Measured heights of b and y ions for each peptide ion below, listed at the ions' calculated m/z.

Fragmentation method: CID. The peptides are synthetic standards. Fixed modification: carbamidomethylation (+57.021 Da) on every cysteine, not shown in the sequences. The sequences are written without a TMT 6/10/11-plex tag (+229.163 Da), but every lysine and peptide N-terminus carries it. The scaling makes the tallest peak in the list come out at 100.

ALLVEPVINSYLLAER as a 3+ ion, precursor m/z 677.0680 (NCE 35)
244.645 3 = y4^2
301.207 5 = b1
304.162 18 = y2
375.199 32 = y3
382.719 3 = y6^2
414.291 9 = b2
426.235 26 = y7^2
488.283 37 = y4
527.375 31 = b3
539.798 20 = y9^2
601.367 45 = y5
626.444 17 = b4
637.859 48 = y11^2
702.380 15 = y12^2
755.486 100 = b5
764.430 18 = y6
808.456 2 = y14^2
851.462 18 = y7
852.539 9 = b6
864.998 9 = y15^2
951.608 31 = b7
965.505 42 = y8
1064.692 3 = b8
1078.589 17 = y9
1178.735 6 = b9
1265.767 2 = b10
1274.710 3 = y11

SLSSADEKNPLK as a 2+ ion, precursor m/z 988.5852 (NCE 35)
317.202 6 = b1
376.276 23 = y1
430.286 9 = b2
489.360 3 = y2
517.318 11 = b3
586.413 57 = y3
593.882 54 = y6^2
604.350 9 = b4
651.395 6 = y7^2
675.387 6 = b5
686.914 9 = y8^2
695.883 14 = b9^2
700.456 23 = y4
730.430 6 = y9^2
744.409 11 = b10^2
773.946 11 = y10^2
790.414 100 = b6
800.951 29 = b11^2
830.488 14 = y11^2
919.457 20 = b7
1057.713 23 = y5
1186.756 86 = y6
1276.715 14 = b8
1301.783 11 = y7
1372.820 11 = y8
1390.758 49 = b9
1459.852 11 = y9
1546.884 11 = y10
1600.895 14 = b11
1659.968 3 = y11

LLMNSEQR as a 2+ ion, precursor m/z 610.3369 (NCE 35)
175.119 4 = y1
303.178 71 = y2
343.254 24 = b1
432.220 2 = y3
456.338 20 = b2
519.252 6 = y4
587.379 22 = b3
633.295 8 = y5
701.422 16 = b4
764.336 20 = y6
788.454 12 = b5
877.420 38 = y7
917.496 100 = b6
1045.555 17 = b7

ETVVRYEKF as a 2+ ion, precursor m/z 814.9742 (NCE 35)
359.213 12 = b1
407.753 2 = b5^2
460.260 11 = b2
489.285 1 = b6^2
523.344 37 = y2
535.813 2 = y6^2
553.806 8 = b7^2
559.329 15 = b3
585.348 4 = y7^2
635.871 100 = y8^2
652.387 7 = y3
658.397 16 = b4
732.435 36 = b8^2
815.450 2 = y4
971.551 7 = y5
977.562 4 = b6
1070.620 8 = y6
1106.604 32 = b7
1169.688 5 = y7
1270.736 12 = y8

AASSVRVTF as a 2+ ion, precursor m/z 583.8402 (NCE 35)
267.134 14 = y2
301.207 26 = b1
372.244 17 = b2
401.243 100 = b6^2
450.777 17 = b7^2
459.276 23 = b3
501.301 63 = b8^2
522.303 3 = y4
546.308 31 = b4
621.372 6 = y5
645.377 29 = b5
708.404 11 = y6
795.436 29 = y7
866.473 51 = y8